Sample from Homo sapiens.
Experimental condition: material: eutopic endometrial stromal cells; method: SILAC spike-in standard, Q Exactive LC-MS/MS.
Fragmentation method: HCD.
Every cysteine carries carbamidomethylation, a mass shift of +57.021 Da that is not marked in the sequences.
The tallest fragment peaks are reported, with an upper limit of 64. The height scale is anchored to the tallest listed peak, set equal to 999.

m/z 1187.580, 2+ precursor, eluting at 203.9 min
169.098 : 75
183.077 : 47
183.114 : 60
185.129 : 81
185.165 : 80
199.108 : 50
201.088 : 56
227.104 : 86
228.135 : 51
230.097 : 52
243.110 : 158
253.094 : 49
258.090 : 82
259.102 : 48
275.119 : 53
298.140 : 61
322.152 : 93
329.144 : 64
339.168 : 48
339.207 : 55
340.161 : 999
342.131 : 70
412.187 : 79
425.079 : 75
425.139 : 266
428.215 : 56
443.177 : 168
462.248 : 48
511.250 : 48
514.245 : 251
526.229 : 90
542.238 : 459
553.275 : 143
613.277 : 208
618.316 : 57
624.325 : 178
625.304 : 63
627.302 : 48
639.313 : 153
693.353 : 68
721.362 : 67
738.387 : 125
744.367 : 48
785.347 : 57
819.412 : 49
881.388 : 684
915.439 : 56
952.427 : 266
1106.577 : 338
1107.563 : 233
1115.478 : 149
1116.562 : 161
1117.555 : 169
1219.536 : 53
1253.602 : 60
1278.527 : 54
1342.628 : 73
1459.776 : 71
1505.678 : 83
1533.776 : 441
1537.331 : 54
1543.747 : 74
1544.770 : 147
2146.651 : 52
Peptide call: IVGN(+0.98)SGLNIYNLYAPCAGGVPSH - 60%; or IVGNSGLN(+0.98)IYNLYAPCAGGVPSH - 25%
These differ only in where the modification sits.
Observed mass: 2373.145 Da
Identified fragments (top candidate): 185.17 a2, 243.11 y2, 322.15 y3-H2O, 340.16 y3, 511.25 b6-H2O, 542.24 int PCAGGV, 553.28 y6, 624.33 b7-H2O, 738.39 b8-H2O, 881.39 y9, 952.43 y10, 1115.48 y11, 1342.63 y13, 1505.68 y14